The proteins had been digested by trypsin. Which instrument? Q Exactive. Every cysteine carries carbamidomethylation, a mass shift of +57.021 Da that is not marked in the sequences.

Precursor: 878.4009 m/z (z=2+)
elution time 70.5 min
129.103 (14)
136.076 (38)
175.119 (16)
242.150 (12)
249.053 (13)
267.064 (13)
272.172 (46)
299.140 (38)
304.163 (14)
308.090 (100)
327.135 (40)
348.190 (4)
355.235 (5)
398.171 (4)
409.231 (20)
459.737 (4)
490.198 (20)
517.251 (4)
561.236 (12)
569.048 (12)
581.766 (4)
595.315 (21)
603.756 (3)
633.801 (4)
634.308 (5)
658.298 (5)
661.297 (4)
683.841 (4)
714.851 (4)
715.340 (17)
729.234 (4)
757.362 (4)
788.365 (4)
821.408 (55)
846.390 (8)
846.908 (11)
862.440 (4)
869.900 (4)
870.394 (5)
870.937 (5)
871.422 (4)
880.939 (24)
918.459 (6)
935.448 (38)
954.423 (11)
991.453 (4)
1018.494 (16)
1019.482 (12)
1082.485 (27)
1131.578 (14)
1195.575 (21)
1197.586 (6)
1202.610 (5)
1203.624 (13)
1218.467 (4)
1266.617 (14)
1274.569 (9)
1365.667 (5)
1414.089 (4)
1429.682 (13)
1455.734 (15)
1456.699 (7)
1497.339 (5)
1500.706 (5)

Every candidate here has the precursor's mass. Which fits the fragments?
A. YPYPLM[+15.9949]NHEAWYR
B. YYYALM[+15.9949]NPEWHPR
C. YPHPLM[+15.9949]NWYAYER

Final answer: B, YYYALM[+15.9949]NPEWHPR. Matched ions (b and y): 1 for A, 15 for B and 2 for C.

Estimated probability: 99%
Ion assignments: [(821.41, "y(6)+"), (272.17, "y(2)+"), (327.14, "b(2)+"), (935.45, "y(7)+"), (299.14, "a(2)+"), (136.08, "immonium Y"), (1082.49, "y(8)+"), (595.32, "y(4)+"), (1195.58, "y(9)+"), (409.23, "y(3)+"), (490.20, "b(3)+"), (715.34, "y(11)++"), (175.12, "y(1)+"), (1018.49, "y(8)-CH4SO+"), (1266.62, "y(10)+"), (1131.58, "y(9)-CH4SO+"), (1429.68, "y(11)+"), (561.24, "b(4)+"), (1365.67, "y(11)-CH4SO+"), (634.31, "y(10)++ M+1"), (870.39, "parent-NH3++ M+1"), (1202.61, "y(10)-CH4SO+"), (788.37, "y(12)-NH3++"), (633.80, "y(10)++"), (398.17, "internal YYA"), (348.19, "internal YAL"), (757.36, "b(6)-CH4SO+"), (869.90, "parent-NH3++")]